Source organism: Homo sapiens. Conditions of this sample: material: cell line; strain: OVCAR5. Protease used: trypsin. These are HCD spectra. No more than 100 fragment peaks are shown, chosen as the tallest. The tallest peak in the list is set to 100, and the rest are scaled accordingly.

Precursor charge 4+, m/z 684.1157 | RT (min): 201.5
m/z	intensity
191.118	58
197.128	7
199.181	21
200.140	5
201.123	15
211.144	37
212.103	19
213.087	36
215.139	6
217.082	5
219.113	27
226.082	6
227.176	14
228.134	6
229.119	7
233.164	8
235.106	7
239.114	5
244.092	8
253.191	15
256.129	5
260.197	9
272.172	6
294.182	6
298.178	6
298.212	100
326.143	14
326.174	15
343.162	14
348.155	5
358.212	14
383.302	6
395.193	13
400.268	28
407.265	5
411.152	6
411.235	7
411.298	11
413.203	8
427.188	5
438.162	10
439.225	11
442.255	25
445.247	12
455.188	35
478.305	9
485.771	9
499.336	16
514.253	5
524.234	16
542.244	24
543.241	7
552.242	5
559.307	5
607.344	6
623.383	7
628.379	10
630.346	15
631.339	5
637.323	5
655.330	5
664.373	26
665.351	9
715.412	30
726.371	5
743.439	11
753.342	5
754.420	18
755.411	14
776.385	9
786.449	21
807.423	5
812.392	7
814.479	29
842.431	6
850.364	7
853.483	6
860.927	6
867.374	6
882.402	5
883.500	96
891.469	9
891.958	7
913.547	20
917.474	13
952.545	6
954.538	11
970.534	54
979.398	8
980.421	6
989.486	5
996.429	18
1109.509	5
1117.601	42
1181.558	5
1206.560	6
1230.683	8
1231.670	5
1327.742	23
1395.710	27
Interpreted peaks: [(400.268, "y3 +PRK"), (499.336, "y4 +V"), (628.379, "y5 +E"), (715.412, "y6 +S"), (358.212, "y6++"), (786.449, "y7 +A"), (883.500, "y8 +P"), (442.255, "y8++"), (970.534, "y9 +S"), (485.771, "y9++"), (1117.601, "y10 +F"), (559.307, "y10++"), (1230.683, "y11 +L"), (1327.742, "y12 +P"), (664.373, "y12++"), (891.469, "y16++"), (298.212, "b3 +AIL"), (411.298, "b4 +L"), (623.383, "b6 +PD"), (952.545, "b9 +LSE"), (383.302, "a4"), (256.129, "int. SPA"), (326.174, "int. LPD"), (343.162, "int. SPAS"), (413.203, "int. PDLS"), (445.247, "int. PLFS"), (455.188, "int. EPNN"), (542.244, "int. PDLSE"), (552.242, "int. PNNEP")]
Hits: {"AILLPDLSEPNNEPLFSPASEVPRK": 0.99}
PTMs: none
Share of listed intensity explained: 46%
Bonds covered: 14 of 24
Protein match: Protein ELYS (AHCTF1, Q8WYP5)
Species: Homo sapiens
Neutral mass: 2732.434 Da
Order not shown by the fragments: A1-L3, P5-D6, L7-E9, P10-E13, P23-K25